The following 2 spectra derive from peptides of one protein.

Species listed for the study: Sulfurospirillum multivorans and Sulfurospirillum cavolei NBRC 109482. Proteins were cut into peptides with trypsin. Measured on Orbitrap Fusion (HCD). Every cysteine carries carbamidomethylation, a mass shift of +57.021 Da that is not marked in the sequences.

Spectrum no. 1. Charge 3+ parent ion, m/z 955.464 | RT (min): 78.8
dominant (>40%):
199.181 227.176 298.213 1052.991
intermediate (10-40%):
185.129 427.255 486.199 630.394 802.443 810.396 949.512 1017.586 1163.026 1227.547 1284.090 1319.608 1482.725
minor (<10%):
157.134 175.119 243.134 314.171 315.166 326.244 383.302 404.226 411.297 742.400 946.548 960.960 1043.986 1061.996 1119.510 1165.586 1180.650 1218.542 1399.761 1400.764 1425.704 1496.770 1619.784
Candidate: ILALESDW[Oxidation]SVDHGPYSEFGDLLTQR
Probability correct: 90%
Annotated peaks: 157.134 -> int. LA-CO; 175.119 -> y1; 185.129 -> int. LA; 199.181 -> a2; 227.176 -> b2; 243.134 -> int. LE; 298.213 -> b3; 314.171 -> int. ALE; 383.302 -> a4; 404.226 -> y3; 411.297 -> b4; 427.255 -> int. LALE; 630.394 -> y5; 742.400 -> b7; 802.443 -> y7; 810.396 -> y14^2; 949.512 -> y8; 960.960 -> y17^2; 1052.991 -> y18-H2O^2; 1061.996 -> y18^2; 1119.510 -> y19^2; 1163.026 -> y20^2; 1165.586 -> y10; 1218.542 -> y21-H2O^2; 1227.547 -> y21^2; 1284.090 -> y22^2; 1319.608 -> y23^2; 1425.704 -> y12; 1482.725 -> y13; 1619.784 -> y14

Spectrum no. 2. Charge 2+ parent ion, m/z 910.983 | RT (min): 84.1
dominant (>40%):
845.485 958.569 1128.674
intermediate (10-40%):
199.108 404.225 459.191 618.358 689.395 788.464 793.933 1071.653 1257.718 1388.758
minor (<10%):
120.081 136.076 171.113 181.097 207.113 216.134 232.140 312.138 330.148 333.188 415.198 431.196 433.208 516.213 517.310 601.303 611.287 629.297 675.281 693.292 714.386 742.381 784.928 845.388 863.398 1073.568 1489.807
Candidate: FSPTMEGLLGVATLATGR
Probability correct: 99%
Annotated peaks: 120.081 -> imm F; 171.113 -> int. GL; 181.097 -> int. PT-H2O; 199.108 -> int. PT; 207.113 -> a2; 232.140 -> y2; 312.138 -> int. PTM-H2O; 330.148 -> int. PTM; 333.188 -> y3; 404.225 -> y4; 415.198 -> b4-H2O; 431.196 -> int. MEGL; 433.208 -> b4; 459.191 -> int. PTME; 516.213 -> int. PTMEG; 517.310 -> y5; 618.358 -> y6; 629.297 -> int. PTMEGL; 675.281 -> b6-H2O; 689.395 -> y7; 693.292 -> b6; 784.928 -> y16-H2O^2; 788.464 -> y8; 793.933 -> y16^2; 845.388 -> b8-H2O; 845.485 -> y9; 863.398 -> b8; 958.569 -> y10; 1071.653 -> y11; 1128.674 -> y12; 1257.718 -> y13; 1388.758 -> y14; 1489.807 -> y15

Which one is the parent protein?
Aldehyde oxidoreductase (SMUL_2101, A0AA86AMD8, Sulfurospirillum multivorans).

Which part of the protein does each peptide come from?
FSPTMEGLLGVATLATGR (424-441), ILALESDWSVDHGPYSEFGDLLTQR (476-500).

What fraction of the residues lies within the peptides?
5% (43 of 906 residues).